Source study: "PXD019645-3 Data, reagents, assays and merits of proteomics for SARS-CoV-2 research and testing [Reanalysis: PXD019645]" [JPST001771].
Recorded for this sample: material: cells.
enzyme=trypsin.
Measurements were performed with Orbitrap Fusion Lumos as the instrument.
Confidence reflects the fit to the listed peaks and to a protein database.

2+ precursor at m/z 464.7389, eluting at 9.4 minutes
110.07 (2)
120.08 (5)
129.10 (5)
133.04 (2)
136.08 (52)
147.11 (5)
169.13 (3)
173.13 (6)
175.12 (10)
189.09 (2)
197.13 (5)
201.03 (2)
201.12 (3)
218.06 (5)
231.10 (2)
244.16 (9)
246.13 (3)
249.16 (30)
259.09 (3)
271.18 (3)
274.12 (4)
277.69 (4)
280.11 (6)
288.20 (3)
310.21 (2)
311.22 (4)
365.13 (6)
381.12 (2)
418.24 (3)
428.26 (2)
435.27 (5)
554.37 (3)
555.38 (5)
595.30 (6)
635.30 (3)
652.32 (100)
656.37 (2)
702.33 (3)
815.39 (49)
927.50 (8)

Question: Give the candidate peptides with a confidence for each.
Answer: LYGC(cam)FLR (0.99)

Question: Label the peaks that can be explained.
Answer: {"immonium F": 120.08, "immonium C(cam)": 133.04, "immonium Y": 136.08, "y1": 175.12, "internal-GC(cam)": 218.06, "a2": 249.16, "y2-NH3": 271.18, "y2": 288.20, "internal-GC(cam)F": 365.13, "internal-YGC(cam)": 381.12, "y3-NH3": 418.24, "y3": 435.27, "y4": 595.30, "y5-NH3": 635.30, "y5": 652.32, "y6": 815.39}